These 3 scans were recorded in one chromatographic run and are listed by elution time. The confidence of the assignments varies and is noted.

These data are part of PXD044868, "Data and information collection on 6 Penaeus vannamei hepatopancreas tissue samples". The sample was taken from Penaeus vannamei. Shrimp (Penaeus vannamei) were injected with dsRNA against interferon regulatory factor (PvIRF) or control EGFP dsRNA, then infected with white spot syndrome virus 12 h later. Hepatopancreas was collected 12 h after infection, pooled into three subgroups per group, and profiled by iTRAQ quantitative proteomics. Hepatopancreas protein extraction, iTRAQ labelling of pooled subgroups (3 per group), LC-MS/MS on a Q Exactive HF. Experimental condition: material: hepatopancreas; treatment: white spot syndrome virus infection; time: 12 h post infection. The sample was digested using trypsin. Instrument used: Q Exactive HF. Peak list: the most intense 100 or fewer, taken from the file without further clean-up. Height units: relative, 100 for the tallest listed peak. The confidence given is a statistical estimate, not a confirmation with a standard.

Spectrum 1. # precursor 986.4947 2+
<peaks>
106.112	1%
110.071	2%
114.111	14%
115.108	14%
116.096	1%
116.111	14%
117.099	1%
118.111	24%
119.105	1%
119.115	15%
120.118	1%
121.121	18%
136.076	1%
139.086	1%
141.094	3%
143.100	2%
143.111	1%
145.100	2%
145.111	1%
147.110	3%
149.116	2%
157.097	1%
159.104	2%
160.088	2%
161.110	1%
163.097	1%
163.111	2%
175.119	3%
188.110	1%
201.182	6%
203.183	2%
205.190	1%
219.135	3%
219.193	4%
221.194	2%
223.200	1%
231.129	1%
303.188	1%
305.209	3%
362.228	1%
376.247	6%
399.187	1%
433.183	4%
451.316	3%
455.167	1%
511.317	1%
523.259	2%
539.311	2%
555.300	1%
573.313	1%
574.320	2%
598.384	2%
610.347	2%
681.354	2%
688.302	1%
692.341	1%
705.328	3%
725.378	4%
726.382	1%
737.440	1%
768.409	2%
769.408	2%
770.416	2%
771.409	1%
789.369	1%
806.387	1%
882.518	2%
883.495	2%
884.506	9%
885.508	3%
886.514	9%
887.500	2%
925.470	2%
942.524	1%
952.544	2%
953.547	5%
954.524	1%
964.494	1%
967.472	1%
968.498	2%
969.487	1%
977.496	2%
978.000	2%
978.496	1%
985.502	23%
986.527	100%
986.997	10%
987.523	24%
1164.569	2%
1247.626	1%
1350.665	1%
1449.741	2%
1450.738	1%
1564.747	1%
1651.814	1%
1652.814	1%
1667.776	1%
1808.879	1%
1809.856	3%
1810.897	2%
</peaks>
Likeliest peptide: (+304.21)-AYAN(+0.98)AEYGN(+0.98)NFK(+304.21) (prob. 0.55); (+304.21)-AYAN(+0.98)AEYGNNFK(+304.21) via the M+1 peak (prob. 0.40)
Deamidation and a 13C precursor both add about 1 Da.
Fragment assignments under the best match: 114.11 = reporter ion, 115.11 = reporter ion, 116.11 = reporter ion, 118.11 = reporter ion, 119.11 = reporter ion, 119.12 = reporter ion, 120.12 = reporter ion, 121.12 = reporter ion, 136.08 = imm(Y), 305.21 = tag ion, 376.25 = b1, 451.32 = y1, 511.32 = a2, 539.31 = b2, 598.38 = y2, 610.35 = b3, 725.38 = b4, 726.38 = b4 M+1, 925.47 = b6, 977.50 = precursor-H2O++, 978.00 = precursor-H2O++ M+1, 978.50 = precursor-H2O++ M+2, 1247.63 = y8

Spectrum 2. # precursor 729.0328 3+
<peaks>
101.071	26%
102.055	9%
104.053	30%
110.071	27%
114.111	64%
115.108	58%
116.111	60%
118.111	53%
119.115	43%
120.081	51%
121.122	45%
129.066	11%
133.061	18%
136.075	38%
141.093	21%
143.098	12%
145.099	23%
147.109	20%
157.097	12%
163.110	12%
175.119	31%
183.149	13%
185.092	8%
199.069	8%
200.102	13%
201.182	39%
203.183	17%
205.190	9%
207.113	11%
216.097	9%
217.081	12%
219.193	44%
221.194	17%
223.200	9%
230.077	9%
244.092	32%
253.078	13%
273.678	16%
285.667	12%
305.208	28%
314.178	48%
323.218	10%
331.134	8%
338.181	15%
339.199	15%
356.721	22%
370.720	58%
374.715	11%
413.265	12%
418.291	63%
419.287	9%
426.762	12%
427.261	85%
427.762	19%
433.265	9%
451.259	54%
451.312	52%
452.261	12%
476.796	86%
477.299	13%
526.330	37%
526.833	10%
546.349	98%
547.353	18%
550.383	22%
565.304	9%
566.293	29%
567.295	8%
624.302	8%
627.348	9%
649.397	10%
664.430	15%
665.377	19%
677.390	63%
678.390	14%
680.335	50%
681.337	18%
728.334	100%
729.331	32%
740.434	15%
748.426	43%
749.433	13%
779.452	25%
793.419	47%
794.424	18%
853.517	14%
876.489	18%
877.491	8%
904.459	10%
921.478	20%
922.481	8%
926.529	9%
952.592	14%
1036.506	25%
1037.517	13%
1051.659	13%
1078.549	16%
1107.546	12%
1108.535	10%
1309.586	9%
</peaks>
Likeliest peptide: (+304.21)-LQMAQSDAN(+0.98)QINN(+0.98)LYR (prob. 0.95)
Intensity explained: 46%
Cleavages seen: 14 of 15
Fragment assignments: 101.07 = imm(Q), 104.05 = imm(M), 114.11 = reporter ion, 115.11 = reporter ion, 116.11 = reporter ion, 118.11 = reporter ion, 119.12 = reporter ion, 121.12 = reporter ion, 136.08 = imm(Y), 175.12 = y1, 338.18 = y2, 418.29 = b1, 451.26 = y3, 452.26 = y3 M+1, 546.35 = b2, 547.35 = b2 M+1, 566.29 = y4, 567.30 = y4 M+1, 649.40 = a3, 677.39 = b3, 678.39 = b3 M+1, 680.34 = y5, 681.34 = y5 M+1, 748.43 = b4, 749.43 = b4 M+1, 793.42 = y6, 794.42 = y6 M+1, 876.49 = b5, 877.49 = b5 M+1, 904.46 = y7-NH3, 921.48 = y7, 922.48 = y7 M+1, 1036.51 = y8, 1037.52 = y8 M+1, 1078.55 = b7, 1107.55 = y9, 1309.59 = y11

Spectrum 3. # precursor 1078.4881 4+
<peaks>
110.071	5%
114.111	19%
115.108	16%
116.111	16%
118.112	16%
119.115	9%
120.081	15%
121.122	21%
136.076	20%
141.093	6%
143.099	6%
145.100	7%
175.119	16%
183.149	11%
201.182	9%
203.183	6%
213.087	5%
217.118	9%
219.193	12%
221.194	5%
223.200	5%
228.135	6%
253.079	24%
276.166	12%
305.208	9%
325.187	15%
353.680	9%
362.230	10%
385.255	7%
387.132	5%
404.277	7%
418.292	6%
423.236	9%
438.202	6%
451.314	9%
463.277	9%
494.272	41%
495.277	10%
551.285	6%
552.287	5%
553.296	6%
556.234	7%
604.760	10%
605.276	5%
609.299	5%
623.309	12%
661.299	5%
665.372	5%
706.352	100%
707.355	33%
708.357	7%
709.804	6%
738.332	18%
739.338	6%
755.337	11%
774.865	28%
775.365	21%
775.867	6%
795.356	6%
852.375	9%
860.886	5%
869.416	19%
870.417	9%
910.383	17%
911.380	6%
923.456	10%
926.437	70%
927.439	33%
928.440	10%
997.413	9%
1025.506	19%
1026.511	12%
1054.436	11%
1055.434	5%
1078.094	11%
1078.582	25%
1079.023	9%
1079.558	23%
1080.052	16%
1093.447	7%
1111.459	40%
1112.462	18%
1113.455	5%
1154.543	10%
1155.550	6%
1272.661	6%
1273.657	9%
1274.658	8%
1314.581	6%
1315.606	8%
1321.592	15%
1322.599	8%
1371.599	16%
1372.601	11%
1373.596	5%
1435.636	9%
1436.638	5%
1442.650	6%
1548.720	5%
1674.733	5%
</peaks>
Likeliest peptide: (+304.21)-GTC(+57.02)N(+0.98)GDSGGPLNLNGM(+15.99)TYGITSFGSSAGC(+57.02)EVGYPDAFTR via the M+2 peak (prob. 0.90)
Intensity explained: 66%
Cleavages seen: 25 of 38
Fragment assignments: 114.11 = reporter ion, 115.11 = reporter ion, 116.11 = reporter ion, 118.11 = reporter ion, 119.12 = reporter ion, 121.12 = reporter ion, 136.08 = imm(Y), 175.12 = y1, 213.09 = internal PD, 228.14 = internal LN, 276.17 = y2, 325.19 = internal PLN, 353.68 = y6++, 362.23 = b1, 423.24 = y3, 463.28 = b2, 494.27 = y4, 495.28 = y4 M+1, 609.30 = y5, 623.31 = b3, 706.35 = y6, 707.36 = y6 M+1, 708.36 = y6 M+2, 738.33 = b4, 739.34 = b4 M+1, 795.36 = b5, 852.38 = y7-NH3, 869.42 = y7, 870.42 = y7 M+1, 910.38 = b6, 911.38 = b6 M+1, 926.44 = y8, 927.44 = y8 M+1, 928.44 = y8 M+2, 997.41 = b7, 1025.51 = y9, 1026.51 = y9 M+1, 1054.44 = b8, 1055.43 = b8 M+1, 1093.45 = b9-H2O, 1111.46 = b9, 1112.46 = b9 M+1, 1154.54 = y10, 1155.55 = y10 M+1, 1314.58 = y11, 1321.59 = b11, 1322.60 = b11 M+1, 1371.60 = y12, 1372.60 = y12 M+1, 1373.60 = y12 M+2, 1435.64 = b12, 1436.64 = b12 M+1, 1442.65 = y13, 1548.72 = b13